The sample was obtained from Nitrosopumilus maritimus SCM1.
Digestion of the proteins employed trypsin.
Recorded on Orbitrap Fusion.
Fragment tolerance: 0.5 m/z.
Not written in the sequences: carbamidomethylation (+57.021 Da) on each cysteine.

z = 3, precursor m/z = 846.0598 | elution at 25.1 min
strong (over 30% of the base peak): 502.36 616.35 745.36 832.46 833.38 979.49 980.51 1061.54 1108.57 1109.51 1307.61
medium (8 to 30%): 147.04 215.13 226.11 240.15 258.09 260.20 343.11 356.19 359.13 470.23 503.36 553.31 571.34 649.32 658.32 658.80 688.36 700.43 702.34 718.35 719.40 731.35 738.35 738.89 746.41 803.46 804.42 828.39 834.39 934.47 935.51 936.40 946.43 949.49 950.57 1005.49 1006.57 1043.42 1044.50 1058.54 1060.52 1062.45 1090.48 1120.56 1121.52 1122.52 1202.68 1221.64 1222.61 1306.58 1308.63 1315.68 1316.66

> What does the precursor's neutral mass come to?
2535.158 Da, calculated as (m/z − 1.00728) × 3.

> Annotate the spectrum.
- y1 +K, 147.04
- y4 +PEE, 502.36
- y5 +N, 616.35
- y6 +E, 745.36
- y7 +S, 832.46
- y8 +F, 979.49
- y9 +E, 1108.57
- y10 +I, 1221.64
- b5, 571.34
- b6 +E, 700.43
- b7 +Q, 828.39
- b9 +TE, 1058.54
- b11 +QE, 1315.68
- b11 2+, 658.32
- b2-H2O, 240.15
- b5-H2O, 553.31
- b11-H2O 2+, 649.32
- y4 isotope, 503.36
- y6 isotope, 746.41
- y7 isotope, 833.38
- y8 isotope, 980.51
- y9 isotope, 1109.51
- y10 isotope, 1222.61
- b11 isotope, 1316.66

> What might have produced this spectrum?
EKEAIEQTEQEIEFSENPEEK
Chance of being right: 99%

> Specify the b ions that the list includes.
b5, b6, b7, b9 and b11.

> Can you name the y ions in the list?
y1, y4, y5, y6, y7, y8, y9 and y10.